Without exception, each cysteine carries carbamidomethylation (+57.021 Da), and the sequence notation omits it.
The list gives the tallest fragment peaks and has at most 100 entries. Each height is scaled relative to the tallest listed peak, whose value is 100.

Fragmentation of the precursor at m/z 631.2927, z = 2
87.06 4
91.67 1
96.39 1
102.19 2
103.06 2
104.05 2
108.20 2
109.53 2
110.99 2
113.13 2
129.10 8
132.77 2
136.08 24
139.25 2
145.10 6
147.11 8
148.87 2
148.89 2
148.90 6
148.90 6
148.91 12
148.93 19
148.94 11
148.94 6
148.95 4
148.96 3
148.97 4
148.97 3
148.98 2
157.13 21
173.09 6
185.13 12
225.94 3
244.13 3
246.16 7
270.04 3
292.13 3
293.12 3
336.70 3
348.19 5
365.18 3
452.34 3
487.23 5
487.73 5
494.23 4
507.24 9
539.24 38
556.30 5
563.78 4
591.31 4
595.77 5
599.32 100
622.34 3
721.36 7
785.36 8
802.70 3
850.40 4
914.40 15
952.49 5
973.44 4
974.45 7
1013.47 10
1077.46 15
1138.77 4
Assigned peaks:
104.05  imm M
129.10  y(1)-H2O
136.08  imm Y
147.11  y(1)
157.13  a(2)
185.13  b(2)
348.19  b(3)
365.18  y(3)
494.23  y(4)
507.24  y(8)-CH4SO²⁺
539.24  y(8)²⁺
563.78  y(9)-CH4SO²⁺
595.77  y(9)²⁺
721.36  y(6)-CH4SO
785.36  y(6)
850.40  y(7)-CH4SO
914.40  y(7)
1013.47  y(8)-CH4SO
1077.46  y(8)
ID: ALYEM(diox)KEM(ox)AK
Certainty: 0.90
Next best: none found
PTMs: dioxidation on M5 and oxidation on M8
Formula: C53H88N12O19S2
Calculated monoisotopic mass: 1260.5730 Da
Error: -1.7 ppm
Intensity explained: 41%
Bond coverage: 7 of 9

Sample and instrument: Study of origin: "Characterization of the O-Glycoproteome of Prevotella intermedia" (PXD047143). Species sampled: Prevotella intermedia ATCC 25611 = DSM 20706. Conditions of this sample: strain: ATCC 25611. The sample was digested using trypsin. Run on Orbitrap Fusion Lumos.